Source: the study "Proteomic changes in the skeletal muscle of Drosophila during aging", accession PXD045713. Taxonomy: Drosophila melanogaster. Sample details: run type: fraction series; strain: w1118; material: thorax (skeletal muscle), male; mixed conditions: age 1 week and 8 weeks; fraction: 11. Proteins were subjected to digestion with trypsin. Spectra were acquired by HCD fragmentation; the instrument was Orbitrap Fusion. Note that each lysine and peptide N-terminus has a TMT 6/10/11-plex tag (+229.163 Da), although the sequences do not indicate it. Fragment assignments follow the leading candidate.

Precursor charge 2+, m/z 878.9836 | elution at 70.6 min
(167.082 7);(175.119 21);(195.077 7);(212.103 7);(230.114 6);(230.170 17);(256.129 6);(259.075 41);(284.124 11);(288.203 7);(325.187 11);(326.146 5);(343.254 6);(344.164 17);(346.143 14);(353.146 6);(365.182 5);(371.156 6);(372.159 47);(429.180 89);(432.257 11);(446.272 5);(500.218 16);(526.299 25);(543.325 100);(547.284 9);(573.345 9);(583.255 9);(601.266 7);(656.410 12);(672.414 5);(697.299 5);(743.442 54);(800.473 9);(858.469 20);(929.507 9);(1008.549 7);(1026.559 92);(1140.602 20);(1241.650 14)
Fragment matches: 175.119 is y1 +R, 432.257 is y4 +VAS, 547.284 is y5 +D, 343.254 is b1 +L, 573.345 is b3 +TE, 672.414 is b4 +V, 800.473 is b5 +Q, 230.170 is intact tag
What it could be:
  LTEVQPVVDDVASR (confidence 90%)
Chemical formula: C73[13C]4H130N19[15N]O26
Calculated mass: 1755.9570 Da
Bond coverage: 7 of 13